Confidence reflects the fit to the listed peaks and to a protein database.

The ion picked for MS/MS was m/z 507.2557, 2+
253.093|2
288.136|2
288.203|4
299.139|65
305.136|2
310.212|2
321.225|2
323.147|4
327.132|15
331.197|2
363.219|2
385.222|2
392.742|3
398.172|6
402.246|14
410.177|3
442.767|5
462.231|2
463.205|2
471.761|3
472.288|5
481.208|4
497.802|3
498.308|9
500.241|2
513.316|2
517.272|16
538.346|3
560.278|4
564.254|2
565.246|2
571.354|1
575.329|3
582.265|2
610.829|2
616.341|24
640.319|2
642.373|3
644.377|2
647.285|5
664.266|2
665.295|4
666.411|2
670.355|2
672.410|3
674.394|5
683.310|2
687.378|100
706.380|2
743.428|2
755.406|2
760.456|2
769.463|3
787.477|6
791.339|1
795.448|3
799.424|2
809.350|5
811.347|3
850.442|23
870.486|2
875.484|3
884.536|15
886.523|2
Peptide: YYAVDNLR - 0.99
Elemental formula: C46H68N12O14; Calculated mass: 1012.4978 Da; Explained intensity: 63%; Backbone bonds with an ion: 6 of 7; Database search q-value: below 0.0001; Protein match: Immunity MXAN-0049 protein domain-containing protein (MXAN_0847, Q1DE14); Organism: Myxococcus xanthus; Observed mass: 1012.497 Da; Order not shown by the fragments: L7-R8
Assigned peaks: y2 at 288.203 | a2 at 299.139 | b2 at 327.132 | y3-NH3 at 385.222 | b3 at 398.172 | y3 at 402.246 | y4-NH3 at 500.241 | y4 at 517.272 | y5 at 616.341 | y6-NH3 at 670.355 | y6 at 687.378 | y7 at 850.442
Likely also present: KPLVIMSPK (2+, m/z 506.81): y3 at 331.197 | y6 at 674.394 | b7 at 769.463 | y7 at 787.477

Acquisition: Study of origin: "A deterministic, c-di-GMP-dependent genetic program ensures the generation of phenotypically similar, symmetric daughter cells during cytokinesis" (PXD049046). Sample species: Myxococcus xanthus. Cells with biotin 100 µM and cephalexin 35 µg/ml for 4 h; RIPA lysis, streptavidin bead enrichment, on-bead trypsin digest, C18 desalting; nanoLC C18 40 min gradient, Orbitrap Exploris 480, data-dependent acquisition. Experimental condition: material: cells; treatment: biotin 100 µM and cephalexin 35 µg/ml; time: 4 h; medium: 1% CTT liquid medium; extract: streptavidin enrichment of biotinylated proteins, on-bead tryptic digest. The digesting enzyme was trypsin. Run on Orbitrap Exploris 480, fragmented with HCD.